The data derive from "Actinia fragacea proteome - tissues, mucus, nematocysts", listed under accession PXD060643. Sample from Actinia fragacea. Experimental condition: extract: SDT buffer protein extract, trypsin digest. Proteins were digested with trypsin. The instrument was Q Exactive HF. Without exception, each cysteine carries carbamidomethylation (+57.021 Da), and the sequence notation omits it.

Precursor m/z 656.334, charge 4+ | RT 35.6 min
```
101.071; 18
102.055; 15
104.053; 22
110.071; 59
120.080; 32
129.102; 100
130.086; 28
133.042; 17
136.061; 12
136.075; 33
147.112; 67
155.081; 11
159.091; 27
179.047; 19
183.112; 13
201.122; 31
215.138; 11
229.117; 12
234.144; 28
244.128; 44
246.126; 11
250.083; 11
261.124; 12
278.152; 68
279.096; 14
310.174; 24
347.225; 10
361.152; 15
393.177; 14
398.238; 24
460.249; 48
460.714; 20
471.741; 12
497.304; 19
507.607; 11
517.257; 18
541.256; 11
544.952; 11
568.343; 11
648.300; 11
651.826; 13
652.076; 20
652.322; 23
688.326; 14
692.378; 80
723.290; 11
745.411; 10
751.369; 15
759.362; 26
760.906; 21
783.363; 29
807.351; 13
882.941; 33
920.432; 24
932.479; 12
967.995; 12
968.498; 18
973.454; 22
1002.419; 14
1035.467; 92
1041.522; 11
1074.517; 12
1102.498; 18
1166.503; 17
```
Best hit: KGPEEFAVDEHPRPQSTLEQLSK, probability 0.99
Modified residues: none; Elemental formula: C114H180N32O39; Calculated mass: 2621.3085 Da; Intensity explained: 47%; Bonds covered: 11 of 22; From protein: 3-ketoacyl-CoA thiolase, mitochondrial-like (LOC116307168, A0A6P8J7X2); Residues: 212-234; Measured neutral mass: 2621.307 Da
Peak labels: 147.112 (y1), 234.144 (y2), 347.225 (y3), 692.378 (y12²⁺), 760.906 (y13²⁺), 507.607 (y13³⁺), 882.941 (y15²⁺), 932.479 (y16²⁺), 967.995 (y17²⁺), 1041.522 (y18²⁺), 541.256 (b5), 688.326 (b6), 759.362 (b7), 973.454 (b9), 1102.498 (b10), 1074.517 (b19²⁺), 129.102 (y1-H2O), 130.086 (y1-NH3), 651.826 (p-H2O⁴⁺), 652.076 (p-NH3⁴⁺), 101.071 (immonium Q), 102.055 (immonium E), 110.071 (immonium H), 120.080 (immonium F), 652.322 (p-NH3⁴⁺ M+1), 968.498 (y17²⁺ M+1)